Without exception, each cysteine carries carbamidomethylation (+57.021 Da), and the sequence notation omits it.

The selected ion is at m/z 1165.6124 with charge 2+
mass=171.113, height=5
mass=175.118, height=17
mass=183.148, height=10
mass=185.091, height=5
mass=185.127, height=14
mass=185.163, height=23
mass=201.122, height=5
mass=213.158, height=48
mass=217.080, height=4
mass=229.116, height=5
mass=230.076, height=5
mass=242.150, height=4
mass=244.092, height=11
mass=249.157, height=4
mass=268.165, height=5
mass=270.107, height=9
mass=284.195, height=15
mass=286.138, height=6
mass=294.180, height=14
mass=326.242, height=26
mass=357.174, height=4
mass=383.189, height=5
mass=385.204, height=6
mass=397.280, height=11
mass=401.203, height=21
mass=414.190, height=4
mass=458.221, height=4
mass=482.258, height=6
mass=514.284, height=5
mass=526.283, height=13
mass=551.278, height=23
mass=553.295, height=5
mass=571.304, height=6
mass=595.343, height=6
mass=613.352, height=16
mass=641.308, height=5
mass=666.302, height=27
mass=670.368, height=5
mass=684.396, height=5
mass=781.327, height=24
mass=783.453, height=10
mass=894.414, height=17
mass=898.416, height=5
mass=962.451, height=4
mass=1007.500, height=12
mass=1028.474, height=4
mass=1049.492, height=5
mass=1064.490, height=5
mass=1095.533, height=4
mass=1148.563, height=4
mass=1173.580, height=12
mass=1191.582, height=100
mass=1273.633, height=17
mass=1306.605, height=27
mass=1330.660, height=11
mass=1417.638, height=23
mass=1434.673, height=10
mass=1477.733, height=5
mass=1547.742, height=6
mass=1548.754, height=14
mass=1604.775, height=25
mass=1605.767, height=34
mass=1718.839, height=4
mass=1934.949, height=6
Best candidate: LVLATDLGLQDPSLLDDQEFK
Estimated confidence: 0.99
PTMs: none
Molecular formula: C104H168N24O36
Precursor error: +2.1 ppm
Matched intensity: 76%
Backbone bonds with an ion: 15 of 20
Fragment matches:
mass=171.113, height=5 LG internal
mass=175.118, height=17 unassigned
mass=183.148, height=10 unassigned
mass=185.091, height=5 PS internal
mass=185.127, height=14 LA internal
mass=185.163, height=23 a2
mass=201.122, height=5 SL internal
mass=213.158, height=48 b2
mass=217.080, height=4 TD internal
mass=229.116, height=5 DL internal
mass=230.076, height=5 unassigned
mass=242.150, height=4 LQ internal
mass=244.092, height=11 QD internal
mass=249.157, height=4 unassigned
mass=268.165, height=5 unassigned
mass=270.107, height=9 unassigned
mass=284.195, height=15 VLA internal
mass=286.138, height=6 DLG internal
mass=294.180, height=14 y2
mass=326.242, height=26 b3
mass=357.174, height=4 LQD internal
mass=383.189, height=5 unassigned
mass=385.204, height=6 unassigned
mass=397.280, height=11 b4
mass=401.203, height=21 LATD internal
mass=414.190, height=4 unassigned
mass=458.221, height=4 unassigned
mass=482.258, height=6 unassigned
mass=514.284, height=5 unassigned
mass=526.283, height=13 PSLLD internal
mass=551.278, height=23 y4
mass=553.295, height=5 unassigned
mass=571.304, height=6 unassigned
mass=595.343, height=6 b6-H2O
mass=613.352, height=16 b6
mass=641.308, height=5 PSLLDD internal
mass=666.302, height=27 y5
mass=670.368, height=5 unassigned
mass=684.396, height=5 unassigned
mass=781.327, height=24 y6
mass=783.453, height=10 b8
mass=894.414, height=17 y7
mass=898.416, height=5 unassigned
mass=962.451, height=4 unassigned
mass=1007.500, height=12 y8
mass=1028.474, height=4 unassigned
mass=1049.492, height=5 unassigned
mass=1064.490, height=5 unassigned
mass=1095.533, height=4 unassigned
mass=1148.563, height=4 unassigned
mass=1173.580, height=12 y10-H2O
mass=1191.582, height=100 y10
mass=1273.633, height=17 unassigned
mass=1306.605, height=27 y11
mass=1330.660, height=11 unassigned
mass=1417.638, height=23 y12-NH3
mass=1434.673, height=10 y12
mass=1477.733, height=5 unassigned
mass=1547.742, height=6 y13
mass=1548.754, height=14 unassigned
mass=1604.775, height=25 y14
mass=1605.767, height=34 y14 13C
mass=1718.839, height=4 unassigned
mass=1934.949, height=6 unassigned

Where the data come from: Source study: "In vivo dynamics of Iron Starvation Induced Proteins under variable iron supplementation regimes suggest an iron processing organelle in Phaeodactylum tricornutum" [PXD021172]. Source organism: Phaeodactylum tricornutum. The sample: material: cells. Cleaved with trypsin. The experiment used Q Exactive Plus as its mass spectrometer.